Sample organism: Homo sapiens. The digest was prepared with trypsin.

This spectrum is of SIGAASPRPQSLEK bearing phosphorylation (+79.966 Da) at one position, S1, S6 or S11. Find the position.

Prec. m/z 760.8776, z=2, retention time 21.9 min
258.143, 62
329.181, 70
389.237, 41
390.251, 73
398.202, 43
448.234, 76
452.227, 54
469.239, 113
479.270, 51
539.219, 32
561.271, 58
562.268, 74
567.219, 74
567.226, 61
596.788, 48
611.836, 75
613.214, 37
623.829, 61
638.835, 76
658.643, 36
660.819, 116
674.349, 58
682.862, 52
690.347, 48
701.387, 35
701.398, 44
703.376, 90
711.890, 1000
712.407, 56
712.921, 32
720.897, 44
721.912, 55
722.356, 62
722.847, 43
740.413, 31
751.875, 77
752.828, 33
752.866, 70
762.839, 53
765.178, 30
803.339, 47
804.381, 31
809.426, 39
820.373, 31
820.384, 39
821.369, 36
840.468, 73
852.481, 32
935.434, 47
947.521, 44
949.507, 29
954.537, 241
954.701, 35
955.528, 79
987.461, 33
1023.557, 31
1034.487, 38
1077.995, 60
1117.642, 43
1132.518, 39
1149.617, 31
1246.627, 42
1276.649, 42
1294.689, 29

Supporting ion data: b4 at 329.181, y9(2+) at 561.271 and y12(2+) at 660.819. Fit: S6, not S1. A fit to b6 at 567.219, y6 at 701.387 and y8 at 954.537 is obtained with S6 and not with S11. The modification resides on S6; written in full, SIGAAS[+79.9663]PRPQSLEK.

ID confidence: 99%
Fragment annotation: 258.143 b3, 329.181 b4, 389.237 y3, 469.239 b6-98, 479.270 int(PRPQ), 539.219 a6, 561.271 y9(2+), 567.219 b6, 596.788 y10(2+), 611.836 y12-98(2+), 638.835 b13-98(2+), 660.819 y12(2+), 701.387 y6, 711.890 precursor-98(2+), 751.875 precursor-18(2+), 803.339 b8-17, 820.373 b8, 840.468 y7-17, 947.521 b10-98, 954.537 y8, 1023.557 y9-98, 1132.518 b11, 1276.649 b13-98